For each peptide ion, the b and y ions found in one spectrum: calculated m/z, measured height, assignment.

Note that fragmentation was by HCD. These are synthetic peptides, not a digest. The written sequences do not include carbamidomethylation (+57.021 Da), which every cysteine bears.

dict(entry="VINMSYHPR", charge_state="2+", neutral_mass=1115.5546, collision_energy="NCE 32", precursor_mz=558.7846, peaks=[(175.119, 4, "y1"), (213.160, 26, "b2"), (272.172, 29, "y2"), (286.651, 1, "y4²⁺"), (327.203, 22, "b3"), (330.167, 2, "y5²⁺"), (395.687, 4, "y6²⁺"), (409.231, 12, "y3"), (452.708, 14, "y7²⁺"), (509.250, 10, "y8²⁺"), (545.275, 1, "b5"), (572.294, 16, "y4"), (659.326, 46, "y5"), (708.339, 1, "b6"), (790.366, 29, "y6"), (845.397, 1, "b7"), (904.409, 100, "y7"), (1017.493, 5, "y8")])

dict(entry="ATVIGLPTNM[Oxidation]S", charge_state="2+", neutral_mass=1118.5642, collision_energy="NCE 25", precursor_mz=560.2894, peaks=[(173.092, 4, "b2"), (253.085, 3, "y2"), (272.160, 12, "b3"), (367.128, 7, "y3"), (385.245, 4, "b4"), (442.266, 11, "b5"), (468.176, 1, "y4"), (555.350, 10, "b6"), (565.229, 100, "y5"), (678.313, 3, "y6"), (735.334, 5, "y7"), (848.418, 5, "y8"), (867.493, 1, "b9"), (947.487, 2, "y9")])

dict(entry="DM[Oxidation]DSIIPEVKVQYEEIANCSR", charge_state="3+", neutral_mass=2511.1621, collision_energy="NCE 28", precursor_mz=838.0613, peaks=[(175.119, 2, "y1"), (262.151, 2, "y2"), (263.070, 21, "b2"), (378.097, 20, "b3"), (422.182, 2, "y3"), (465.129, 21, "b4"), (536.225, 9, "y4"), (578.213, 12, "b5"), (607.262, 17, "y5"), (691.297, 6, "b6"), (720.346, 10, "y6"), (748.862, 11, "y12²⁺"), (798.396, 13, "y13²⁺"), (832.398, 1, "b14²⁺"), (849.388, 11, "y7"), (862.917, 3, "y14²⁺"), (911.444, 100, "y15²⁺"), (967.986, 30, "y16²⁺"), (978.431, 13, "y8"), (1024.528, 4, "y17²⁺"), (1068.044, 5, "y18²⁺"), (1125.557, 7, "y19²⁺"), (1141.494, 18, "y9"), (1269.553, 20, "y10"), (1368.621, 16, "y11"), (1496.716, 5, "y12"), (1595.785, 2, "y13"), (1821.880, 4, "y15")])

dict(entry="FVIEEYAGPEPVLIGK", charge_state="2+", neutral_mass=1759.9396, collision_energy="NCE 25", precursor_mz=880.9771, peaks=[(147.113, 4, "y1"), (204.134, 67, "y2"), (247.144, 48, "b2"), (317.218, 23, "y3"), (360.228, 17, "b3"), (426.763, 1, "y8²⁺"), (430.302, 23, "y4"), (455.274, 1, "y9²⁺"), (489.271, 16, "b4"), (572.324, 1, "y11²⁺"), (618.313, 23, "b5"), (626.424, 26, "y6"), (636.845, 1, "y12²⁺"), (701.367, 1, "y13²⁺"), (757.909, 4, "y14²⁺"), (781.377, 15, "b6"), (909.540, 100, "y9"), (980.578, 53, "y10"), (1135.531, 5, "b10"), (1143.641, 33, "y11"), (1272.683, 15, "y12"), (1331.652, 4, "b12"), (1401.726, 15, "y13"), (1444.736, 3, "b13"), (1514.810, 6, "y14"), (1557.820, 3, "b14")])

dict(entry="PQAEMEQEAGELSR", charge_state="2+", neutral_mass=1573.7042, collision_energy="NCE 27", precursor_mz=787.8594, peaks=[(175.119, 6, "y1"), (226.119, 72, "b2"), (262.151, 7, "y2"), (297.156, 30, "b3"), (375.235, 11, "y3"), (426.198, 29, "b4"), (504.278, 2, "y4"), (557.239, 8, "b5"), (561.299, 20, "y5"), (632.336, 28, "y6"), (686.281, 9, "b6"), (739.333, 7, "y13²⁺"), (761.379, 24, "y7"), (814.340, 5, "b7"), (889.437, 32, "y8"), (943.383, 5, "b8"), (1014.420, 2, "b9"), (1018.480, 37, "y9"), (1149.521, 45, "y10"), (1200.484, 6, "b11"), (1278.563, 36, "y11"), (1349.600, 100, "y12"), (1477.659, 7, "y13")])

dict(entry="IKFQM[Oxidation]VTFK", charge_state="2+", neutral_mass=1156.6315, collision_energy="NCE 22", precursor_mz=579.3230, peaks=[(147.113, 8, "y1"), (242.186, 38, "b2"), (294.181, 7, "y2"), (389.255, 6, "b3"), (395.229, 5, "y3"), (458.733, 4, "y7²⁺"), (494.297, 2, "y4"), (517.313, 1, "b4"), (522.781, 49, "y8²⁺"), (641.333, 5, "y5"), (664.349, 1, "b5"), (763.417, 3, "b6"), (769.391, 13, "y6"), (864.465, 6, "b7"), (916.460, 100, "y7"), (1011.533, 7, "b8"), (1044.555, 1, "y8")])